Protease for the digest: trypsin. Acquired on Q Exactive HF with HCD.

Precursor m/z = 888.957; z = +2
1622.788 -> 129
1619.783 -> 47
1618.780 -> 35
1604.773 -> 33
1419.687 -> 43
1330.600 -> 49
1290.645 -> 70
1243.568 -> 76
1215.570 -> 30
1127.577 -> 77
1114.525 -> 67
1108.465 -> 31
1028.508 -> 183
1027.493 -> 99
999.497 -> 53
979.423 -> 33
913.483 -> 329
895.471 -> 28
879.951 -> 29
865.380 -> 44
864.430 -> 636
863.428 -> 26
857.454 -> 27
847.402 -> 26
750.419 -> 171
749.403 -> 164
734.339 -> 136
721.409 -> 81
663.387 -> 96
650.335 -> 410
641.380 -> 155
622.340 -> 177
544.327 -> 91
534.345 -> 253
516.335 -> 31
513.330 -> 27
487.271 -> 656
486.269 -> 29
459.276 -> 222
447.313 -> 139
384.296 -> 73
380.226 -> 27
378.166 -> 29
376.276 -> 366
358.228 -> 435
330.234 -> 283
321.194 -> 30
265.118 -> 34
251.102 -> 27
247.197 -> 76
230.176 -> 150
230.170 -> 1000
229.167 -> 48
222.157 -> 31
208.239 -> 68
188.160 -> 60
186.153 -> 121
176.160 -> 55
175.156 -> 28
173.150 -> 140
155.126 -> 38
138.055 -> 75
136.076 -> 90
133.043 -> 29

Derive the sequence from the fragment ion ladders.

The neutral mass calculated from the precursor m/z 888.957 and charge 2+ is 1775.899 Da.

Here is the y series, read from the C-terminus and starting from water plus a proton (19.018):
y1 376.276: +357.258 = K(+229.16)
y2 447.313: +71.037 = A
y3 534.345: +87.032 = S
y4 663.387: +129.042 = E
y5 750.419: +87.032 = S
y6 913.483: +163.064 = Y
y7 1028.508: +115.025 = D
y8 1127.577: +99.069 = V
y9 1290.645: +163.068 = Y
y10 1419.687: +129.042 = E
From: last y ion; to: whole peptide (MH+); difference: 357.22 = Q with the terminal +229.16

b ladder, starting at 1.007 for a proton, read from the N-terminus:
b1 358.228: +357.221 = Q with the terminal +229.16
b2 487.271: +129.043 = E
b3 650.335: +163.064 = Y
b4 749.403: +99.068 = V
b5 864.430: +115.027 = D
b6 1027.493: +163.063 = Y
b7 1114.525: +87.032 = S
b8 1243.568: +129.043 = E
b9 1330.600: +87.032 = S
Gap between the last b ion and the whole peptide (MH+, less water): 428.30 = a gap (could be A + K(+229.16), in either order)

The peptide [+229.1629]-QEYVDYSESAK[+229.1629] is the match, with a theoretical mass of 1775.898 Da.

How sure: very high, 99%
Fragment annotation:
m/z 376.276: y1
m/z 447.313: y2
m/z 534.345: y3
m/z 663.387: y4
m/z 750.419: y5
m/z 913.483: y6
m/z 1028.508: y7
m/z 1127.577: y8
m/z 1290.645: y9
m/z 1419.687: y10
m/z 358.228: b1
m/z 487.271: b2
m/z 650.335: b3
m/z 749.403: b4
m/z 864.430: b5
m/z 1027.493: b6
m/z 1114.525: b7
m/z 1243.568: b8
m/z 1330.600: b9
m/z 516.335: y3-H2O
m/z 895.471: y6-H2O
m/z 847.402: b5-NH3
m/z 330.234: a1
m/z 459.276: a2
m/z 622.340: a3
m/z 721.409: a4
m/z 999.497: a6
m/z 1215.570: a8
m/z 879.951: parent-H2O++
m/z 251.102: internal YS
m/z 378.166: internal YVD
m/z 136.076: immonium Y
m/z 230.170: whole tag